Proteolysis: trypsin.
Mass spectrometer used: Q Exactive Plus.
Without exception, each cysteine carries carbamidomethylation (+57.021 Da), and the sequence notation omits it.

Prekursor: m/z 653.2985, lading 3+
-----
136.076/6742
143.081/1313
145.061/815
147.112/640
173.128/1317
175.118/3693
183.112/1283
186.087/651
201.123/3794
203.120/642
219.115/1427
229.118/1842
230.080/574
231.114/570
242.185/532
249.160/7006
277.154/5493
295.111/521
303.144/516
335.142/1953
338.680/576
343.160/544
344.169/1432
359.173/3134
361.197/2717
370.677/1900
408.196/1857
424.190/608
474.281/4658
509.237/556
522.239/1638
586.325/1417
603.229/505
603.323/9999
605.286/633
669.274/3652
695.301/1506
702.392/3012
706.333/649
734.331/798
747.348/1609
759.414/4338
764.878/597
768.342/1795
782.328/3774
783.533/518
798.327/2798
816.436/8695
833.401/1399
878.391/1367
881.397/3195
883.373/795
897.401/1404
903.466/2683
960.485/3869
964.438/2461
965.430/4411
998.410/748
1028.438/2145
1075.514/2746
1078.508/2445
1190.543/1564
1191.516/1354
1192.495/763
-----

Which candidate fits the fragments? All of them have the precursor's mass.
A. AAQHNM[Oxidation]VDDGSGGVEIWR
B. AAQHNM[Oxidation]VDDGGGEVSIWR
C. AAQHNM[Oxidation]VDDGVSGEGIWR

Choice A (AAQHNM[Oxidation]VDDGSGGVEIWR).

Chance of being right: 0.99
Fragment assignments: b2 143.08, internal-GS 145.06, y1 175.12, internal-VE-CO 201.12, internal-VE 229.12, b6^2 335.14, internal-GGVE 343.16, y2-NH3 344.17, y2 361.20, b4 408.20, y3 474.28, b5 522.24, y4 603.32, b6 669.27, y5 702.39, y6 759.41, b7 768.34, y7 816.44, b8 883.37, y8 903.47, y9 960.49, b9 998.41, y10 1075.51, y11 1190.54, b13-CH4SO 1192.50